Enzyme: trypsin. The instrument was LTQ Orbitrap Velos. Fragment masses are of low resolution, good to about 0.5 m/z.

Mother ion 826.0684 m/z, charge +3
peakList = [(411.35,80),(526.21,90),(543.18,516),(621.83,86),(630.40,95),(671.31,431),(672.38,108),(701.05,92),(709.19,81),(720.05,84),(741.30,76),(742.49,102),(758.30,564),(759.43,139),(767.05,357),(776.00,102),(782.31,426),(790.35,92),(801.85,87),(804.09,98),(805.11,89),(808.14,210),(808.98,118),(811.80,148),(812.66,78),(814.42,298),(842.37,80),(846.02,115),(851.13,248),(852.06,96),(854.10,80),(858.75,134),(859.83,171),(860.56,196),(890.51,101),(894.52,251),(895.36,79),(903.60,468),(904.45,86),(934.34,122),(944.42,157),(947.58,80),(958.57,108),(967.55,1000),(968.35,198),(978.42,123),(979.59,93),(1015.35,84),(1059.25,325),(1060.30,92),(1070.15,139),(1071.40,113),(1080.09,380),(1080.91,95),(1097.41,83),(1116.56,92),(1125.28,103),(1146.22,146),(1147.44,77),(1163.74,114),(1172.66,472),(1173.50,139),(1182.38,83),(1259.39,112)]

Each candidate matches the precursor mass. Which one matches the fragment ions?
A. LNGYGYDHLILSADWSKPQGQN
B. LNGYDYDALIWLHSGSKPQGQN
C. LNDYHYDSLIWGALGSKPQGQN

A

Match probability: 0.99
Annotation:
543.18,y(5)
671.31,y(6)
758.30,y(7)
944.42,y(8)
1059.25,y(9)
1125.28,y(20)^2
630.40,b(11)^2
767.05,b(14)^2
859.83,b(15)^2
903.60,b(16)^2
967.55,b(17)^2
1080.09,b(19)^2
1172.66,b(21)^2
782.31,b(21)^3
526.21,y(5)-NH3
741.30,y(7)-NH3
894.52,b(16)-H2O^2
958.57,b(17)-H2O^2
1015.35,b(9)-H2O or y(18)^2
672.38,y(6) isotope
759.43,y(7) isotope
1060.30,y(9) isotope